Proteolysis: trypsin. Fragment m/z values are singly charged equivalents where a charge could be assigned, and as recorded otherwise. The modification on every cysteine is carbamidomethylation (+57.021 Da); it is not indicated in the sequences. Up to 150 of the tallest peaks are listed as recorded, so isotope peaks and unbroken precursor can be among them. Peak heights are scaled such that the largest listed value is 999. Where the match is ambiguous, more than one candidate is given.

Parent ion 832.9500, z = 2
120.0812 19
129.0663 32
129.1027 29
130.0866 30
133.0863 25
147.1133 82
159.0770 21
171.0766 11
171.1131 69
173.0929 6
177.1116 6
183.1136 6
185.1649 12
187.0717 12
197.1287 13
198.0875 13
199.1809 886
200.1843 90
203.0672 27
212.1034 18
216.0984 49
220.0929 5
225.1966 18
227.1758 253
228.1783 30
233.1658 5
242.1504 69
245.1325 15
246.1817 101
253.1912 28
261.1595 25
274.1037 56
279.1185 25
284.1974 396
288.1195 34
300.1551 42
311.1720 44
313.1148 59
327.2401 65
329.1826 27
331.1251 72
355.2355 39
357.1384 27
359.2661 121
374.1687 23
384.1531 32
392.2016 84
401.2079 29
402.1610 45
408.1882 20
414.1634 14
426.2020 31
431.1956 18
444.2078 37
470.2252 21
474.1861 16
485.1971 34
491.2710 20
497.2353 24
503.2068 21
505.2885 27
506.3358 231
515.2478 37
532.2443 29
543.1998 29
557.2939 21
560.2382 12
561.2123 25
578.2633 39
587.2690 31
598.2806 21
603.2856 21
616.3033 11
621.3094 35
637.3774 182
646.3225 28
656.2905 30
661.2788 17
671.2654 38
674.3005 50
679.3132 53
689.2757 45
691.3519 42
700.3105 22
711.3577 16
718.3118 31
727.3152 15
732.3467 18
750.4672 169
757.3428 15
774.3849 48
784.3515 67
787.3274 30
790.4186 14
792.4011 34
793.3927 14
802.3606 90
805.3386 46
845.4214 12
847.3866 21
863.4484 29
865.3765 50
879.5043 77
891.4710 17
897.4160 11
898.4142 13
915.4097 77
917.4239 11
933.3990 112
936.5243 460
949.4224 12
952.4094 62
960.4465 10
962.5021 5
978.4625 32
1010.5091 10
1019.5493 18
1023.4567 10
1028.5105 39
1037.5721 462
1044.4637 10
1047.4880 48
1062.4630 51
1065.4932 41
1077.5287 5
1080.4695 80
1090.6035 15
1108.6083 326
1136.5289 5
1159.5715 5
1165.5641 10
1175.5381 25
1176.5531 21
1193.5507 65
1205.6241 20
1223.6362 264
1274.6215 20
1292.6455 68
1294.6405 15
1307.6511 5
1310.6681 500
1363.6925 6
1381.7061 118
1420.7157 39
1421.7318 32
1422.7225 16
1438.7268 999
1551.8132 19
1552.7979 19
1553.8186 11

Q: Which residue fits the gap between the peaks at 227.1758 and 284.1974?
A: The gap comes to 57.0216. The residue that fits is glycine (G), residue mass 57.0215.

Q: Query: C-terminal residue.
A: Lysine (K)

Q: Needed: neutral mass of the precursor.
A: Evaluating 2 × (m/z − 1.00728) gives 1663.885 Da.

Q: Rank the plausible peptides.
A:
1) IIGASDATGELMFLVK, 0.99

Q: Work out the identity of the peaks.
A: y14 = 1438.7268, a2 = 199.1809, y12 = 1310.6681, y9 = 1037.5721, y8 = 936.5243, b3 = 284.1974, y10 = 1108.6083, y11 = 1223.6362, b2 = 227.1758, y4 = 506.3358, y5 = 637.3774, y6 = 750.4672, y3 = 359.2661, y13 = 1381.7061, y2 = 246.1817, a2 M+1 = 200.1843, internal-LMF = 392.2016, y1 = 147.1133, y7 = 879.5043, internal-GASD = 331.1251, internal-IGA = 242.1504, internal-IG = 171.1131, a4 = 327.2401, internal-ASD = 274.1037, internal-GAS = 216.0984, internal-GEL = 300.1551, y13++ = 691.3519, y14-H2O = 1420.7157, b4 = 355.2355, internal-DAT = 288.1195, internal-GA = 129.0663, y1-NH3 = 130.0866, b2 M+1 = 228.1783, y1-H2O = 129.1027, internal-IGAS = 329.1826, internal-SD = 203.0672, internal-LMFL = 505.2885, internal-FL = 261.1595, internal-MF = 279.1185, b6 = 557.2939, internal-AS = 159.0770, y11-H2O = 1205.6241, internal-MFLV = 491.2710, immonium F = 120.0812, y15 = 1551.8132, internal-GELM = 431.1956, internal-LM = 245.1325, y10-H2O = 1090.6035, internal-GAS-H2O = 198.0875, internal-DA = 187.0717, b11-H2O = 1010.5091, y13-H2O = 1363.6925, internal-AT = 173.0929, internal-FL-CO = 233.1658, b12 = 1159.5715